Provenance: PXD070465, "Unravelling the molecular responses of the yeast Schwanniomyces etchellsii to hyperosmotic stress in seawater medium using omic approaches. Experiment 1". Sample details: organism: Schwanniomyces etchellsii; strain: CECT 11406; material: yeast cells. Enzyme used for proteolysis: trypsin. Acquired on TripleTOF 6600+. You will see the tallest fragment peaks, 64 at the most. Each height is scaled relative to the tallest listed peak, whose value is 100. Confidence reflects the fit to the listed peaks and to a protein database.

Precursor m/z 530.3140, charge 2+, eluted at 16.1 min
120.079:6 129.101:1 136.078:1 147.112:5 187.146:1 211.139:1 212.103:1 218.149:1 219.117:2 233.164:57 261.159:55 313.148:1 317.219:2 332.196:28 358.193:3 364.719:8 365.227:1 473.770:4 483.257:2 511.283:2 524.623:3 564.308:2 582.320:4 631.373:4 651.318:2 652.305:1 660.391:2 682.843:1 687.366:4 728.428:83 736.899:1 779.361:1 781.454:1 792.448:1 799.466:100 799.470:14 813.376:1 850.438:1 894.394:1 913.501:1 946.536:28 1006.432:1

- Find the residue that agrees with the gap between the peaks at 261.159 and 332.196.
  The separation is 71.037, consistent with alanine (A) at residue mass 71.037.

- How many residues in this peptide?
  Residues: 10.

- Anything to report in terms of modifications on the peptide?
  No modifications to list.

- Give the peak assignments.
  147.112 (y1+), 218.149 (y2+), 317.219 (y3+), 631.373 (y6+), 728.428 (y7+), 364.719 (y7++), 799.466 (y8+), 946.536 (y9+), 473.770 (y9++), 261.159 (b2+), 332.196 (b3+), 129.101 (y1-H2O+), 781.454 (y8-H2O+), 233.164 (a2+), 212.103 (internal PN), 313.148 (internal PNT), 511.283 (internal PNTVV), 582.320 (internal PNTVVA), 120.079 (F immonium)

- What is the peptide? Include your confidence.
  IFAPNTVVAK, very strong, 99%